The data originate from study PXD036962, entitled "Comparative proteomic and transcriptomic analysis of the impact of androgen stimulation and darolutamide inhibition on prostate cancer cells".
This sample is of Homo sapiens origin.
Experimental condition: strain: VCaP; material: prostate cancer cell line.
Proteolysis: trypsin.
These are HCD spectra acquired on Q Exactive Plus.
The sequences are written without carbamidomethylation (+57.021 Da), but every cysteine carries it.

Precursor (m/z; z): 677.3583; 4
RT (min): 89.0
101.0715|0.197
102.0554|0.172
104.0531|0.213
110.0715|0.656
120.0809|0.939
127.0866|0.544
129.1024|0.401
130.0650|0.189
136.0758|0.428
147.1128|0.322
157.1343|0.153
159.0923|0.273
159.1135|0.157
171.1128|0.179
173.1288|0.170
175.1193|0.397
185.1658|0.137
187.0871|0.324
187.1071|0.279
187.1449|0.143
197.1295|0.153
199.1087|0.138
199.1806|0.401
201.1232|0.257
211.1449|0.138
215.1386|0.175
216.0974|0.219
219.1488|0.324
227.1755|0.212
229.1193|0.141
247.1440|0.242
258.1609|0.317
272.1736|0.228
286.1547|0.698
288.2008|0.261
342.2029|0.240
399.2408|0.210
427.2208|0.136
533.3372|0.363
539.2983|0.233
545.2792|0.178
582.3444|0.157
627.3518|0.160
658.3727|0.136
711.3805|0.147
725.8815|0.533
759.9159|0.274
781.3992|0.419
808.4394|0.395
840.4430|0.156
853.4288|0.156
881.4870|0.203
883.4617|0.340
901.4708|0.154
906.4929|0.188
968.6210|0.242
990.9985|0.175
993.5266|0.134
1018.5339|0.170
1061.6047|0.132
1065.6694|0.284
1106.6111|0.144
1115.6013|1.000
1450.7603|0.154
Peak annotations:
- immonium Q, 101.0715
- immonium E, 102.0554
- immonium H, 110.0715
- immonium F, 120.0809
- immonium W, 159.0923
- y1, 175.1193
- a2, 258.1609
- b2, 286.1547
- int. LID, 342.2029
- b3, 399.2408
- int. VEPT, 427.2208
- y4, 582.3444
- b5, 627.3518
- y5, 711.3805
- y12^2+, 725.8815
- y13-H2O^2+, 781.3992
- y7, 881.4870
- y15^2+, 883.4617
- y17^2+, 990.9985
- y8, 1018.5339
- y9, 1115.6013
- y12, 1450.7603
Best candidate: VWLIDVSQSVEPTHPHGLEFLFR
Certainty: confident
Close rivals: none
Chemical formula: C127H188N32O34
Calculated mass: 2705.3966 Da
Precursor mass error: +2.8 ppm
Share of listed intensity explained: 44%
Backbone bonds with an ion: 12 of 22
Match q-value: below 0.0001
Protein: Serine/threonine-protein kinase RIO3 (RIOK3, O14730)
Measured neutral mass: 2705.404 Da
Residues the ladder does not order: V1-W2, I4-D5, S7-Q8, S9-E11, P12-H14, G17-L18, F20-F22